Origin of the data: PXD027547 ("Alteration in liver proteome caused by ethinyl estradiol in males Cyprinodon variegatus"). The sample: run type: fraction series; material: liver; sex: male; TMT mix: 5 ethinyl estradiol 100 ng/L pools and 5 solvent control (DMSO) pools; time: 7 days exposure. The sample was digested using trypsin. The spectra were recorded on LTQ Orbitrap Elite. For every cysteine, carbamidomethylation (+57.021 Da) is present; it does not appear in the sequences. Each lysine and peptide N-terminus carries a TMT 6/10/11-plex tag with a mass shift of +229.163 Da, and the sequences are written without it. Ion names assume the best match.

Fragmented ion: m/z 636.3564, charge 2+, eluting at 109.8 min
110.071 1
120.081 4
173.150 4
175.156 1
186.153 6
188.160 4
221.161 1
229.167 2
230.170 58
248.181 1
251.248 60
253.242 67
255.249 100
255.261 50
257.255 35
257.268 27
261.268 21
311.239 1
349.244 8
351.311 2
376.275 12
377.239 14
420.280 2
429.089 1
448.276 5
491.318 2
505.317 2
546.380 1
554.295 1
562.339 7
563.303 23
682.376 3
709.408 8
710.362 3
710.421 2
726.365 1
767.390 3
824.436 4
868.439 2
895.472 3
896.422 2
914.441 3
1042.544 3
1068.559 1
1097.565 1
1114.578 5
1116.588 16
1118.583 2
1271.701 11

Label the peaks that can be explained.
120.081 imm(F), 230.170 tag ion, 349.244 a1, 376.275 y1, 377.239 b1, 420.280 a2, 448.276 b2, 505.317 y2, 562.339 y3, 563.303 b3, 709.408 y4, 767.390 b5, 824.436 y5, 895.472 y6, 1271.701 parent

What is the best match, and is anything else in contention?
FADFGEK
Confidence in the match: 0.99

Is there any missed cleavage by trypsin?
None present.

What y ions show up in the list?
y1, y2, y3, y4, y5 and y6.